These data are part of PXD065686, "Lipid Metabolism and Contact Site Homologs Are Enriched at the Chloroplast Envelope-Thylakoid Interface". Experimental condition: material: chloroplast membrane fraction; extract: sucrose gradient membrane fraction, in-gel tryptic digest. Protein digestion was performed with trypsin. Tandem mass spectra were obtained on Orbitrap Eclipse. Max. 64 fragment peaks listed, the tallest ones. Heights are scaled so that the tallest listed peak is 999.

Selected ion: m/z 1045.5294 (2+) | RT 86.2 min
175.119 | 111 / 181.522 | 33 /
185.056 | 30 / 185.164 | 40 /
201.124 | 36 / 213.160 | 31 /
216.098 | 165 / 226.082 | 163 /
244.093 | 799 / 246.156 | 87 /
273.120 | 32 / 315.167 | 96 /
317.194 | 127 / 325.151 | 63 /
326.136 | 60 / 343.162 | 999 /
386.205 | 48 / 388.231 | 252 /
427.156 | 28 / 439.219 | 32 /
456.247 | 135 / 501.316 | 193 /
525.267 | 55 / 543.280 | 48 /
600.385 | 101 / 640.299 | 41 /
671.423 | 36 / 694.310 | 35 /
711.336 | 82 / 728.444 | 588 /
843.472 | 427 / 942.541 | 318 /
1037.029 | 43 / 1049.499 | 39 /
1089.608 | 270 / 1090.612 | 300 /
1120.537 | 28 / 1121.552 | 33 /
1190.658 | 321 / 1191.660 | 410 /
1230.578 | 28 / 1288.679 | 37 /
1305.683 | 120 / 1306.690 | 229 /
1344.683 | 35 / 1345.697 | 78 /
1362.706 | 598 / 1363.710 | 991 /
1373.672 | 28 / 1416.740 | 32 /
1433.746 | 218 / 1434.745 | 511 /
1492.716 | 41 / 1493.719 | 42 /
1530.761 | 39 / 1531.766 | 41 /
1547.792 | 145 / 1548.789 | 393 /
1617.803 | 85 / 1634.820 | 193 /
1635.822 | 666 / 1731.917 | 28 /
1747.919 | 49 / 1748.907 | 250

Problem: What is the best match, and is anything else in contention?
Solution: NEVLSNAGDTFVDGAVIAAAR
P(correct): 0.99

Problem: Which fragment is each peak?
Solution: 175.119: y1 | 185.164: int VL-CO | 201.124: int LS | 213.160: int VL | 216.098: a2 | 226.082: b2-H2O | 244.093: b2 | 246.156: y2 | 273.120: int SNA | 315.167: a3 | 317.194: y3 | 325.151: b3-H2O | 326.136: b3-NH3 | 343.162: b3 | 386.205: int LSNA | 388.231: y4 | 439.219: b4-NH3 | 456.247: b4 | 501.316: y5 | 525.267: b5-H2O | 543.280: b5 | 600.385: y6 | 640.299: b6-NH3 | 671.423: y7 | 711.336: b7-NH3 | 728.444: y8 | 843.472: y9 | 942.541: y10 | 1037.029: precursor-NH3 2+ | 1089.608: y11 | 1090.612: y11 M+1 | 1190.658: y12 | 1191.660: y12 M+1 | 1230.578: b12-NH3 | 1305.683: y13 | 1344.683: y14-H2O | 1362.706: y14 | 1363.710: y14 M+1 | 1433.746: y15 | 1530.761: y16-NH3 | 1531.766: y16-NH3 M+1 | 1547.792: y16 | 1617.803: y17-NH3 | 1634.820: y17 | 1747.919: y18

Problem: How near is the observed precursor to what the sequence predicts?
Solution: By calculation the m/z is 1045.5293, which means an error of +0.1 ppm.

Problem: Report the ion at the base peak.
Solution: The m/z 343.162 peak is b3, meaning the first 3 residues (NEV), charge 1+.